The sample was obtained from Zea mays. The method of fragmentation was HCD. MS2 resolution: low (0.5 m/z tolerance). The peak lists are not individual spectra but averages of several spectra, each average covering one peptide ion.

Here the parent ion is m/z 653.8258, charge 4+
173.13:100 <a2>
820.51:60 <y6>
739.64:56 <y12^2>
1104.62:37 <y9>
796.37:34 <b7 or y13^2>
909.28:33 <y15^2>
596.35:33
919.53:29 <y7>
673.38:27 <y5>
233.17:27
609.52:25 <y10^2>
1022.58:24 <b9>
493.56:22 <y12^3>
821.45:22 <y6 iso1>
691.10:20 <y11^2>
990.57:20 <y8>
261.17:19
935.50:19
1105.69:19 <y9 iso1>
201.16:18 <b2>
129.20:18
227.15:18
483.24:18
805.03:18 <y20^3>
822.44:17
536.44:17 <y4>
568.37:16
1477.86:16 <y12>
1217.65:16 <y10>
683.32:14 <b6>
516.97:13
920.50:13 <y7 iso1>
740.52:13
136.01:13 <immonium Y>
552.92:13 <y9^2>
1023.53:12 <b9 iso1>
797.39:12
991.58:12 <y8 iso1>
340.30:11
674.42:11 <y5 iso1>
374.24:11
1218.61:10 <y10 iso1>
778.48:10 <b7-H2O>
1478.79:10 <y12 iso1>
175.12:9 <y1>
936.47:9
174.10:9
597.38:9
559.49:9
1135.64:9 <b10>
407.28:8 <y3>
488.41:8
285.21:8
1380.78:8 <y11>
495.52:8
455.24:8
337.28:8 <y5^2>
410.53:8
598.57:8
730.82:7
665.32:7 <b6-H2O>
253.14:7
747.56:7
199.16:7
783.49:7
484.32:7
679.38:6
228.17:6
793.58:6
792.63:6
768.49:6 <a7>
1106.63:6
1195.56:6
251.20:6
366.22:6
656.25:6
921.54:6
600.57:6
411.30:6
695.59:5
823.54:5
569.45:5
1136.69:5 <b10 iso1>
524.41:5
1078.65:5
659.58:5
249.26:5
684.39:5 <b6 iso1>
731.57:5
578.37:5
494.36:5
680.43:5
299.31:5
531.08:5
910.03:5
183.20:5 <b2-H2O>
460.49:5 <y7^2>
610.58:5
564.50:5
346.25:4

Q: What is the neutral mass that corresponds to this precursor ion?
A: (m/z − 1.00728) × 4 = 2611.274 Da.

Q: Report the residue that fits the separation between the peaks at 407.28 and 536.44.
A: Peak-to-peak difference 129.16; matches glutamate (E), residue mass 129.04.

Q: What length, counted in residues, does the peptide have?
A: Residues: 22.

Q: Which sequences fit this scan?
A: TVTEDHLPELPYLNAVFHETMR
Confidence: near certain, 99%

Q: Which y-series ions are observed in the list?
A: y1, y3, y4, y5, y6, y7, y8, y9, y10, y11, y12, y15 and y20.